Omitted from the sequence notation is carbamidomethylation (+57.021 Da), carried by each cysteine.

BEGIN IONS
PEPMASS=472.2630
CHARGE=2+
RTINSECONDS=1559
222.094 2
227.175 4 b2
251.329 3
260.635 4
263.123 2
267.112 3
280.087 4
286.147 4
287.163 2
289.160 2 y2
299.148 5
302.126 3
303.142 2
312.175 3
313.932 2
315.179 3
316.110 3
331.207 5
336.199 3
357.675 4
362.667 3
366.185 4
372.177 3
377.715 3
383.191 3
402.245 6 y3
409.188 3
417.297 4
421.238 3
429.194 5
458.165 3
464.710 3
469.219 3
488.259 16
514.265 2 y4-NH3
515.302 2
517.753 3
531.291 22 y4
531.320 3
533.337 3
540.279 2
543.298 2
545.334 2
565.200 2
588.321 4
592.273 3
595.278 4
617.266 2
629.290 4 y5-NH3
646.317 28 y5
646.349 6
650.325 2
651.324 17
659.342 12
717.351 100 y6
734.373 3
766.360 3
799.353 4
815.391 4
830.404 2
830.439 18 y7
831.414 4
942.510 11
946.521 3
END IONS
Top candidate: LLADEINR - 99%
Mods: none | Elemental formula: C40H70N12O14 | Calculated monoisotopic mass: 942.5134 Da | Error: -2.1 ppm | Matched intensity: 46% | Bonds covered: 6 of 7 | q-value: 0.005 | Observed mass: 942.511 Da | Peptide ends: one end was not made by the enzyme | Residues the ladder does not order: N7-R8

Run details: Species sampled: Caulobacter vibrioides NA1000. Conditions of this sample: strain: NA1000; material: whole cells. Proteins were digested with trypsin. MS used: timsTOF Pro.